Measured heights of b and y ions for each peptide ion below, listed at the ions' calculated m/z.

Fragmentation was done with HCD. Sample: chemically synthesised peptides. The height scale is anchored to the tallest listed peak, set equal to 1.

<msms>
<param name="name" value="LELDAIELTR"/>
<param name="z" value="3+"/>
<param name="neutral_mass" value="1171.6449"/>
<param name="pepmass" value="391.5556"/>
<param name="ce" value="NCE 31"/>
<mzs>175.119 243.134 276.167 389.251 471.245 518.293 542.282</mzs>
<intensities>1.00 0.09 0.03 0.11 0.04 0.16 0.05</intensities>
<label>"y1" "b2" "y2" "y3" "b4" "y4" "b5"</label>
</msms>

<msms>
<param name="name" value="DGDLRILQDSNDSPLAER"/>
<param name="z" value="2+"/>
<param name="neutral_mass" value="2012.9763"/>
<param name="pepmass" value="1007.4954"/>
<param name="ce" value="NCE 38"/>
<mzs>175.119 288.083 304.162 375.199 401.167 488.283 557.268 585.336 670.352 672.367 783.436 787.394 807.416 855.918 863.958 901.437 911.495 949.982 988.469 1026.521 1103.496 1227.596 1231.555 1342.623 1344.639 1429.655 1457.723</mzs>
<intensities>0.38 0.22 0.05 0.06 0.03 0.02 0.10 0.14 0.04 0.91 0.06 0.02 0.02 0.01 1.00 0.02 0.10 0.26 0.37 0.26 0.11 0.06 0.09 0.21 0.10 0.04 0.07</intensities>
<label>"y1" "b3" "y2" "y3" "b4" "y4" "b5" "y5" "b6" "y6" "b7" "y7" "y14^2" "b16^2" "y15^2" "y8" "b8" "y17^2" "y9" "b9" "y10" "b11" "y11" "b12" "y12" "b13" "y13"</label>
</msms>

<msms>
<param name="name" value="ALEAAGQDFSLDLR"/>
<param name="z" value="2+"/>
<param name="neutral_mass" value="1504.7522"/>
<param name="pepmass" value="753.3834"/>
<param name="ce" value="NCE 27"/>
<mzs>175.119 185.128 288.203 314.171 385.208 403.230 456.245 497.254 513.267 516.314 561.283 596.801 603.346 641.325 661.323 717.865 750.414 756.352 865.441 903.421 993.500 1050.521 1121.559 1192.596 1321.638</mzs>
<intensities>0.04 0.38 0.28 0.27 0.23 0.08 0.11 0.01 0.03 0.05 0.04 0.05 0.16 0.02 0.08 0.01 0.17 0.02 0.29 0.01 0.17 1.00 0.50 0.41 0.18</intensities>
<label>"y1" "b2" "y2" "b3" "b4" "y3" "b5" "y8^2" "b6" "y4" "y10^2" "y11^2" "y5" "b7" "y12^2" "y13^2" "y6" "b8" "y7" "b9" "y8" "y9" "y10" "y11" "y12"</label>
</msms>

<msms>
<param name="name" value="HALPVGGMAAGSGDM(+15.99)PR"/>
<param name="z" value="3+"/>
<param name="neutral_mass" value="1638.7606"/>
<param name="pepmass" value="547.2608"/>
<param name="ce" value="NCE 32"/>
<mzs>175.119 209.103 210.124 259.658 272.172 288.169 296.131 316.679 322.187 339.647 368.158 382.200 403.677 417.718 419.207 439.195 453.237 481.747 504.716 518.309 534.234 575.330 591.255 632.352 678.288 735.309 763.392 806.346 834.429 877.383 905.466 962.488</mzs>
<intensities>0.07 0.08 0.01 0.02 0.08 0.10 0.02 0.12 0.11 0.04 0.02 0.16 0.02 0.16 0.07 0.01 0.03 0.01 0.01 0.05 0.05 0.03 0.19 1.00 0.14 0.57 0.45 0.25 0.16 0.09 0.02 0.02</intensities>
<label>"y1" "b2" "b4^2" "b5^2" "y2" "b6^2" "y5^2" "b7^2" "b3" "y6^2" "y7^2" "b8^2" "y8^2" "b9^2" "y3" "y9^2" "b10^2" "b11^2" "y10^2" "b5" "y4" "b6" "y5" "b7" "y6" "y7" "b8" "y8" "b9" "y9" "b10" "b11"</label>
</msms>

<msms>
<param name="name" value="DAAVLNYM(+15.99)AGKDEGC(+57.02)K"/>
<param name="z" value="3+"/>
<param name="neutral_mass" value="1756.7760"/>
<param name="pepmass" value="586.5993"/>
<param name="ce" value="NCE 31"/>
<mzs>147.113 187.071 258.108 307.143 357.177 364.165 493.208 587.747 608.234 644.768 701.310 736.329 750.845 786.363 864.388</mzs>
<intensities>0.52 0.87 0.92 0.07 0.08 0.07 0.08 0.30 0.16 0.44 1.00 0.13 0.39 0.39 0.18</intensities>
<label>"y1" "b2" "b3" "y2" "b4" "y3" "y4" "y10^2" "y5" "y11^2" "y12^2" "y6" "y13^2" "y14^2" "y8"</label>
</msms>

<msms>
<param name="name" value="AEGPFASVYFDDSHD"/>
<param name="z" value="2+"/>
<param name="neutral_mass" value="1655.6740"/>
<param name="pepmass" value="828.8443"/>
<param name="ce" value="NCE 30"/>
<mzs>201.087 258.108 271.104 358.136 473.163 573.267 588.190 700.294 735.258 898.321 997.390 1084.422 1155.459</mzs>
<intensities>0.24 0.14 0.42 0.50 0.15 0.13 0.41 0.30 0.53 0.99 0.29 1.00 0.49</intensities>
<label>"b2" "b3" "y2" "y3" "y4" "b6" "y5" "y12^2" "y6" "y7" "y8" "y9" "y10"</label>
</msms>

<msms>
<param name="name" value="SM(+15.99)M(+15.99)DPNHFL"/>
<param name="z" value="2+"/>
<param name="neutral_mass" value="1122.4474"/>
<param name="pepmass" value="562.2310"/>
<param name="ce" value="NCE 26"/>
<mzs>132.102 235.075 279.170 382.110 416.229 423.149 445.197 496.684 497.137 518.715 627.325 708.233 742.352 845.292 889.387</mzs>
<intensities>0.36 0.80 0.27 0.13 0.16 0.45 0.07 0.45 0.52 0.24 0.92 0.09 0.31 0.22 1.00</intensities>
<label>"y1" "b2" "y2" "b3" "y3" "b7^2" "y7^2" "b8^2" "b4" "y8^2" "y5" "b6" "y6" "b7" "y7"</label>
</msms>

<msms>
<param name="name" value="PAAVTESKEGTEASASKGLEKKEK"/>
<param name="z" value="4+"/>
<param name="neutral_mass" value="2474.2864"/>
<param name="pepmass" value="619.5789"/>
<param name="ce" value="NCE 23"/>
<mzs>147.113 169.097 240.134 276.155 339.203 392.714 416.250 440.250 457.235 485.746 532.345 564.632 569.293 600.791 602.848 607.330 636.341 638.367 656.325 679.355 679.825 702.888 713.038 746.060 753.412 769.739 777.068 781.923 793.419 831.493 846.444</mzs>
<intensities>0.07 0.33 0.24 0.04 0.18 0.03 0.05 0.03 0.07 0.03 0.03 0.05 0.14 0.04 0.06 0.08 0.61 0.10 0.04 0.07 0.04 0.05 0.66 0.35 0.04 1.00 0.04 0.15 0.42 0.06 0.19</intensities>
<label>"y1" "b2" "b3" "y2" "b4" "b8^2" "y7^2" "b5" "b9^2" "b10^2" "y4" "y16^3" "b6" "b12^2" "y11^2" "y17^3" "y18^3" "y12^2" "b7" "y19^3" "b14^2" "y13^2" "y20^3" "y21^3" "y14^2" "y22^3" "b23^3" "y15^2" "y23^3" "y7" "y16^2"</label>
</msms>